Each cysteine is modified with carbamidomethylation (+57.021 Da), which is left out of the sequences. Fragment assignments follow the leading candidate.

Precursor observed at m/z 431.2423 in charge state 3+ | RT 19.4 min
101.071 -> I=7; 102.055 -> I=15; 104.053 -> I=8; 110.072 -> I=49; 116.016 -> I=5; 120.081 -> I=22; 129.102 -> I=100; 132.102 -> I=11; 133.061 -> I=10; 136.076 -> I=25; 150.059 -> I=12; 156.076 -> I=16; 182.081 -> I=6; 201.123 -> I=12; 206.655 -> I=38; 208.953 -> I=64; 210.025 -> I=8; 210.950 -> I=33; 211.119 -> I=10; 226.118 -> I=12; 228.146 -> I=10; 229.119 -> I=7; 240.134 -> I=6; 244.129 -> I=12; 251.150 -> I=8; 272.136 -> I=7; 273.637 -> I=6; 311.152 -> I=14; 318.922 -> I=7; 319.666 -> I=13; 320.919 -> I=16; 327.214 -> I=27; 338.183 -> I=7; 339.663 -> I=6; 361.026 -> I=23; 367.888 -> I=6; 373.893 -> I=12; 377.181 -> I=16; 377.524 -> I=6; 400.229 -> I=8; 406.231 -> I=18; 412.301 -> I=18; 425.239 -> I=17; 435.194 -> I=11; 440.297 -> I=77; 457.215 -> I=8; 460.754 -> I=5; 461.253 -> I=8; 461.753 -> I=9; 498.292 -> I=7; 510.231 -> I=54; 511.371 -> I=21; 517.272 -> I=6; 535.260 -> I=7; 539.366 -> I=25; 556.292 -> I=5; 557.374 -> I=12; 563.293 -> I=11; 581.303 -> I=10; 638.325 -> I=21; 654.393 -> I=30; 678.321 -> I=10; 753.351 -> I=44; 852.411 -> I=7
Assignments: imm. Y = 136.076, b_2-NH3 = 211.119, b_2 = 228.146, y_5-NH3^2 = 311.152, y_5^2 = 319.666, b_3 = 327.214, y_6^2 = 377.181, a_4 = 412.301, precursor-H2O^3 = 425.239, b_4 = 440.297, y_4 = 510.231, a_5 = 511.371, b_5 = 539.366, DKYR internal = 563.293, y_5 = 638.325, b_6 = 654.393, y_6 = 753.351
First choice: ARVIVDKYRDG
Match confidence: secure
Modifications: none; Elemental formula: C56H94N18O17; Mass error: +0.5 ppm; Share of listed intensity explained: 38%; Cleavages seen: 6 of 10; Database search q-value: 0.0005; From protein: 2',3'-cyclic-nucleotide 3'-phosphodiesterase (CNP, P09543); Protein positions: 67-77; Taxon: Homo sapiens; Observed mass: 1290.705 Da; Peptide ends: one end was not made by the enzyme; Order not shown by the fragments: A1-R2, Y8-G11

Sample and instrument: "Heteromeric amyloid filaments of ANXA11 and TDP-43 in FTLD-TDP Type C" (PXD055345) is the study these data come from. Species: Homo sapiens. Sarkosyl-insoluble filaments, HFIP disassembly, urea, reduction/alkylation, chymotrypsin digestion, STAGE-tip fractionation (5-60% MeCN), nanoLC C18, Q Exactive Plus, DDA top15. Recorded for this sample: material: prefrontal cortex, sarkosyl-insoluble filament extract; clinical group: FTLD-TDP type C; extract: sarkosyl-insoluble, chymotrypsin digest; fraction: 1. The digest was prepared with chymotrypsin. Instrument = Q Exactive Plus; fragmentation = HCD.